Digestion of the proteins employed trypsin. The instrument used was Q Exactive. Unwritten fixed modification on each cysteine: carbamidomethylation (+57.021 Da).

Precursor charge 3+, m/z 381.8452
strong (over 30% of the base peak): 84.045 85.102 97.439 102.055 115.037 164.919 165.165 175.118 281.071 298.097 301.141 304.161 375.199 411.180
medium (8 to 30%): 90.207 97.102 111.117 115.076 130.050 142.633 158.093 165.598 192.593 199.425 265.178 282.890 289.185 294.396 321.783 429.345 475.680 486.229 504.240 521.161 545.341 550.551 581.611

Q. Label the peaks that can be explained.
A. y1+ +R (175.118), y2+ +E (304.161), y3+ +A (375.199), y4+ +E (504.240), b2+ +CH (298.097), b3+ +I (411.180), y1-NH3+ (158.093), y4-H2O+ (486.229), imm. E-H2O (84.045), imm. E (102.055)

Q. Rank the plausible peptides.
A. CHIQTEAER
ID confidence: 99%

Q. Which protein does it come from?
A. (S)-2-hydroxy-acid oxidase (LOC112296042, A9SRU3, Physcomitrium patens), residues 355 to 363.

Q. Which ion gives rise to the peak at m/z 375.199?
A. Identity of m/z 375.199: y3+ - the last 3 residues (AER), charge 1+.

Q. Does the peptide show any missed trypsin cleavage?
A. Missed cleavages: none.

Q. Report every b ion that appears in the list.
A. b2 and b3.